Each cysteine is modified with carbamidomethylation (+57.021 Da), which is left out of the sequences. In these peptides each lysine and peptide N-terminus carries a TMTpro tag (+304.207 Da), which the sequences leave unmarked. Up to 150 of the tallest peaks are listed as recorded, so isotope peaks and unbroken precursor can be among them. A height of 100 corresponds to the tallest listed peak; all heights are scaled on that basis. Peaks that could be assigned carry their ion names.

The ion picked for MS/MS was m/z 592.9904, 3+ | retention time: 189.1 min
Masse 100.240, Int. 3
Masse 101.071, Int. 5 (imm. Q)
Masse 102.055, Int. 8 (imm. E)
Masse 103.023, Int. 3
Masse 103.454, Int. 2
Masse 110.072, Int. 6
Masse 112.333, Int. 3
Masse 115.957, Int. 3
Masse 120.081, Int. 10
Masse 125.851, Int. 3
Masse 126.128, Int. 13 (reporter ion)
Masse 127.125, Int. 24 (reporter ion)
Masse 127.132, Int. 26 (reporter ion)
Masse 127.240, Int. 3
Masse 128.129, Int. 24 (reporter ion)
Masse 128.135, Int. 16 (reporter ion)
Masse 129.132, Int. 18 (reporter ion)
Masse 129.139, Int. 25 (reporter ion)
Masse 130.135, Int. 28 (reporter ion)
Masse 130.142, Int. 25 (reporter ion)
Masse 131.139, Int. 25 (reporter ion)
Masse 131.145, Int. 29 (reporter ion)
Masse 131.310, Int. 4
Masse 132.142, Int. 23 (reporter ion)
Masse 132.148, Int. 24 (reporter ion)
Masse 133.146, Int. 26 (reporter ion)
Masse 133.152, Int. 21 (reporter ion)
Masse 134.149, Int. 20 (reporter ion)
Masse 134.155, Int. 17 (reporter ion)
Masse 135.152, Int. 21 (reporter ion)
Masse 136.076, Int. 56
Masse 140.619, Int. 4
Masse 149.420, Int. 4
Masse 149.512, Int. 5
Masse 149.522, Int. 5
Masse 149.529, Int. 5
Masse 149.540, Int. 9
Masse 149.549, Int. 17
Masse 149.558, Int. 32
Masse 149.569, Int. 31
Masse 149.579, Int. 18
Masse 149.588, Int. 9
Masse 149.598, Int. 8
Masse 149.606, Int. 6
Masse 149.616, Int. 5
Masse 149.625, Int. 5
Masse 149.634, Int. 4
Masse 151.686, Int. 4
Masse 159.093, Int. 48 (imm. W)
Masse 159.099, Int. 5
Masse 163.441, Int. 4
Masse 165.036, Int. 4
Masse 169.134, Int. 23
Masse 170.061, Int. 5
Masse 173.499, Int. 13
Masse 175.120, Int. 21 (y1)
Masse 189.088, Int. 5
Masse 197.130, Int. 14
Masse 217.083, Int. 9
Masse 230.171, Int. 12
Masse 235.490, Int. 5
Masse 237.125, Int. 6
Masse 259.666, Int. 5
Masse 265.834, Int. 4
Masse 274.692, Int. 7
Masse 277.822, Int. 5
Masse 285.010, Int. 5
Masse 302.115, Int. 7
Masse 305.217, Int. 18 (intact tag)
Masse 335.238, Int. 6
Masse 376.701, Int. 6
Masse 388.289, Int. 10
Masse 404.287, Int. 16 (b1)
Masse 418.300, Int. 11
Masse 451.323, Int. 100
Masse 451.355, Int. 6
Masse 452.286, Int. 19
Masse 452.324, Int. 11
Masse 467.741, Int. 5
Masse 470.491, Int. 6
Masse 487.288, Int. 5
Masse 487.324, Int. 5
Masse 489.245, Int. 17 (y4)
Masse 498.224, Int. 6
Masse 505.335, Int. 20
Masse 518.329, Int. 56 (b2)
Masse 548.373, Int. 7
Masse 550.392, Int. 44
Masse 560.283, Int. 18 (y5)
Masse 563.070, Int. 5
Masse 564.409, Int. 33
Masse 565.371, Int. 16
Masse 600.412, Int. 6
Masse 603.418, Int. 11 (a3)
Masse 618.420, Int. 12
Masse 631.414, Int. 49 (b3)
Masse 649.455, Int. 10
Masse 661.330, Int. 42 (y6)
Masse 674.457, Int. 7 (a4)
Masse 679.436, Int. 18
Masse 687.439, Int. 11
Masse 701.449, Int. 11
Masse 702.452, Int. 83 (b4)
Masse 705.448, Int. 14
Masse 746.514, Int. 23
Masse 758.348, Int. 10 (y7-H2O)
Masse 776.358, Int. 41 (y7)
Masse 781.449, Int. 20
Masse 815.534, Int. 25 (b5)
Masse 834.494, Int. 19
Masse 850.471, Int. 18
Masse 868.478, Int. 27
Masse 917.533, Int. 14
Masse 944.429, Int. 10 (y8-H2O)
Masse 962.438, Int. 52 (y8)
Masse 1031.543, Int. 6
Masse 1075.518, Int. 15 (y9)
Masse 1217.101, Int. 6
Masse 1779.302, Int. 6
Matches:
- VNLAIWDTAGQER 99%
Elemental formula: C72[13C]7H126N20[15N]2O24; Precursor error: +0.2 ppm; Intensity explained: 50%; Bond coverage: 10 of 12; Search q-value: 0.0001; Protein: Ras-related protein Rab-21 (Rab21, P35282); Residues: 66-78; Observed mass: 1775.949 Da; Order taken from the database: G10-E12

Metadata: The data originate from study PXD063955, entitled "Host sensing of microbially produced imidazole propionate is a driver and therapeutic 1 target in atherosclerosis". Organism: Mus musculus. Digestion of the proteins employed trypsin. Acquired on Orbitrap Fusion with HCD.